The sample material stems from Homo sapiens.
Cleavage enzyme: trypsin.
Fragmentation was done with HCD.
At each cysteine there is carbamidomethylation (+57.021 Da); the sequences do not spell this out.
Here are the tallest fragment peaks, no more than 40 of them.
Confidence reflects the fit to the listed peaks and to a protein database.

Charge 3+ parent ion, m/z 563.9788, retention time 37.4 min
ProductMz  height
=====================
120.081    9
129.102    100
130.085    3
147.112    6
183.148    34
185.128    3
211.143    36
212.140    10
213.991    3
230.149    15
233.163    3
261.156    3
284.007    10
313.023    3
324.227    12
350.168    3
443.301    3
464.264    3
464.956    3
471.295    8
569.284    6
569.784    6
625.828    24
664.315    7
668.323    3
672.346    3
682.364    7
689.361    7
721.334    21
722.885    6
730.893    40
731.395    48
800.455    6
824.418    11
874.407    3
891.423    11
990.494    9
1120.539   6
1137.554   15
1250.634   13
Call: TKPIIFVSDRANSNK 0.99
Mods: none | Molecular formula: C74H124N22O23 | Calculated mass: 1688.9210 Da | Precursor mass error: -3.8 ppm | Share of listed intensity explained: 70% | Bond coverage: 9 of 14 | Protein's organism: Homo sapiens | Order not shown by the fragments: T1-K2, S8-D9, R10-S13
Peak annotations: F immonium = 120.081, y1-H2O = 129.102, y1-NH3 = 130.085, y1 = 147.112, b2-H2O = 212.140, b2 = 230.149, y2 = 261.156, int PII = 324.227, int PIIF = 471.295, y10 2+ = 569.284, y10 2+ 13C = 569.784, y11 2+ = 625.828, y6-NH3 = 672.346, y12 2+ = 682.364, y6 = 689.361, y13 2+ = 730.893, y13 2+ 13C = 731.395, y8-NH3 = 874.407, y8 = 891.423, y9 = 990.494, y10-NH3 = 1120.539, y10 = 1137.554, y11 = 1250.634